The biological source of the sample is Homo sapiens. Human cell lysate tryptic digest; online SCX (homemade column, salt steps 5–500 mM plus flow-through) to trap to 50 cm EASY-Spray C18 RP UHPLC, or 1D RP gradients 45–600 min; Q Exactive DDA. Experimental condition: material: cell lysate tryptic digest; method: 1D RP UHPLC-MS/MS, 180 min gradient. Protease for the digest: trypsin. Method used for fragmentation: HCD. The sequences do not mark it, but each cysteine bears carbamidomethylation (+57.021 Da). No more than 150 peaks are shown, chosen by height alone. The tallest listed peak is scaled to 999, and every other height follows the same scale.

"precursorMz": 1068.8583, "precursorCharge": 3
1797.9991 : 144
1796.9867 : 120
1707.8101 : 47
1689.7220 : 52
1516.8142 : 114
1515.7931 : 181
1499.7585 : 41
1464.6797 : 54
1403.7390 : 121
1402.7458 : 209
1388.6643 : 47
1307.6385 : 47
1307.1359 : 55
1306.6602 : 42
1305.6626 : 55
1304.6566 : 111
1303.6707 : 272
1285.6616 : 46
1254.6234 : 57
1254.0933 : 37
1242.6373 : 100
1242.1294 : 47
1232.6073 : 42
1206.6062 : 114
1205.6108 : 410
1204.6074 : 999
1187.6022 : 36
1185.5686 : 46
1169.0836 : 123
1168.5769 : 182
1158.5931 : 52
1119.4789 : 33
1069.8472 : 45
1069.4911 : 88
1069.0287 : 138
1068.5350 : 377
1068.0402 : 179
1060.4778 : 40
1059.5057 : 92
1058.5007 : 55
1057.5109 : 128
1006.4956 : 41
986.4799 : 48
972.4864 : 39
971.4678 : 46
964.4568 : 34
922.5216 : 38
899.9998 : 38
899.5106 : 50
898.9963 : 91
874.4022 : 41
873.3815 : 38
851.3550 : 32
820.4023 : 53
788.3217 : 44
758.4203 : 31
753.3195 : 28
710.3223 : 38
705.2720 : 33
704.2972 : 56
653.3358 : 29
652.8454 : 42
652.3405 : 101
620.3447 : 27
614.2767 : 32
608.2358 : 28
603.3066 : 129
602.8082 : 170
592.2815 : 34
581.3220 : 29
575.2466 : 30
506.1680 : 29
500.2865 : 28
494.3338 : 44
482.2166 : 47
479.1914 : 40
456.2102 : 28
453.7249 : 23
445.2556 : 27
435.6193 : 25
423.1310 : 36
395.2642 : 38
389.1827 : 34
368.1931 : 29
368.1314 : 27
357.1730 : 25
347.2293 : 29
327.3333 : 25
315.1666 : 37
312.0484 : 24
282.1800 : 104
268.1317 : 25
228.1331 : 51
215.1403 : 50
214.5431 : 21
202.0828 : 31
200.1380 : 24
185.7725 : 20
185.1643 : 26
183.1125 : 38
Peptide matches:
1) INSNYEFCDTYPAIIVVPTSVKDDDLSK as its M+1 isotope, probability 0.75
2) INSN[+0.9840]YEFCDTYPAIIVVPTSVKDDDLSK, probability 0.15
Organism: Homo sapiens
Labelled peaks for the leading candidate: a2 at 200.1380; int(NS) at 202.0828; b2 at 228.1331; int(PAI) at 282.1800; b3 at 315.1666; y3 at 347.2293; int(PAII) at 395.2642; int(FCD) at 423.1310; int(NSNY) at 479.1914; int(PAIIV) at 494.3338; b5-NH3 at 575.2466; b5 at 592.2815; y11^2 at 602.8082; y11^2 13C at 603.3066; y12^2 at 652.3405; y12^2 13C at 652.8454; b6-NH3 at 704.2972; y14^2 at 758.4203; y7 at 820.4023; b7-NH3 at 851.3550; y17^2 at 898.9963; y9 at 1006.4956; y21^2 at 1168.5769; y21^2 13C at 1169.0836; y11-NH3 at 1187.6022; y11 at 1204.6074; y11 13C at 1205.6108; y11 13C2 at 1206.6062; y22^2 at 1242.1294; y22^2 13C at 1242.6373; y12-H2O at 1285.6616; y12 at 1303.6707; y13 at 1402.7458; y13 13C at 1403.7390; y17 at 1796.9867; y17 13C at 1797.9991